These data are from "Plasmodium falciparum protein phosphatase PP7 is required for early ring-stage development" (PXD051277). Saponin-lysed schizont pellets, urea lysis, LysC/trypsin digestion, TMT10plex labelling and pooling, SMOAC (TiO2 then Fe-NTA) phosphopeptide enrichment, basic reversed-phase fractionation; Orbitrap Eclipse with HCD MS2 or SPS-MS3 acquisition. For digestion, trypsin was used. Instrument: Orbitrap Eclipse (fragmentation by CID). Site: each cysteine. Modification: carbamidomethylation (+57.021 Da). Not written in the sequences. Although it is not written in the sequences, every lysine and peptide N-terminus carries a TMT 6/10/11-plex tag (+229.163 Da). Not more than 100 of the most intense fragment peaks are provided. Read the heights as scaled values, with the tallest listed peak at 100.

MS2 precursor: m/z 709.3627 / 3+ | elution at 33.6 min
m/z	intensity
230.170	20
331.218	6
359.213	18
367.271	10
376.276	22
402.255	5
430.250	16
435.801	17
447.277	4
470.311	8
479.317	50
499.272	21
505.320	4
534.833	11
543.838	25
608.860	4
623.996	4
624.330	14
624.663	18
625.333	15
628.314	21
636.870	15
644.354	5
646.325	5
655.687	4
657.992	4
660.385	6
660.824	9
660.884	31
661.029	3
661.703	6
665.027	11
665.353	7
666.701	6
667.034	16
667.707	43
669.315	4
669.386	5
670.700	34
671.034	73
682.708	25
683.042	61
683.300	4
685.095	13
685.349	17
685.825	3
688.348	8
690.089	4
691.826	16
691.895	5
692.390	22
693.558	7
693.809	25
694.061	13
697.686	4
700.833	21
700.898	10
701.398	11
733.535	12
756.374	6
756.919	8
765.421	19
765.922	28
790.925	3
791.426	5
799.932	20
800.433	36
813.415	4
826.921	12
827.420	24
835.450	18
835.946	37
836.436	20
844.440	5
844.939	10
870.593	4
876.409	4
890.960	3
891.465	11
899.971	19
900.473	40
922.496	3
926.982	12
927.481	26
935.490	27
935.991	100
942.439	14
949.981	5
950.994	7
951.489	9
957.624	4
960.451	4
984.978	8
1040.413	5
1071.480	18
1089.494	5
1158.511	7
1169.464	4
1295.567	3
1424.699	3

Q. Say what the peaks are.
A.
- 376.28: y1 +K
- 733.54: y2 +K
- 367.27: y2^2+
- 870.59: y3 +H
- 435.80: y3^2+
- 957.62: y4 +S
- 479.32: y4^2+
- 543.84: y5^2+ +E
- 636.87: y7^2+ +GE
- 700.90: y8^2+ +Q
- 765.42: y9^2+ +E
- 359.21: b1 +E
- 430.25: b2 +A
- 1040.41: b7
- 1169.46: b8 +E
- 470.31: y4-H2O^2+
- 534.83: y5-H2O^2+
- 691.90: y8-H2O^2+
- 692.39: y8-NH3^2+
- 799.93: y10-H3PO4^2+
- 835.45: y11-H3PO4^2+
- 499.27: b3-H3PO4
- 628.31: b4-H3PO4
- 756.37: b5-H3PO4
- 942.44: b7-H3PO4
- 1071.48: b8-H3PO4
- 1158.51: b9-H3PO4
- 1295.57: b10-H3PO4
- 826.92: b11-H3PO4^2+
- 331.22: a1
- 402.26: a2
- 230.17: cleaved tag
- 701.40: y8^2+ isotope
- 765.92: y9^2+ isotope
- 800.43: y10-H3PO4^2+ isotope
- 827.42: b11-H3PO4^2+ isotope

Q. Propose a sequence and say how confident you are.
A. {"EAS(ph)EQGEESHKK": "99%"}

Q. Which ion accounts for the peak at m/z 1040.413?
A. mz=1040.413; ion=b7; description=the first 7 residues (EASEQGE), charge 1+

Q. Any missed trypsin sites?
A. 1 missed: after K11.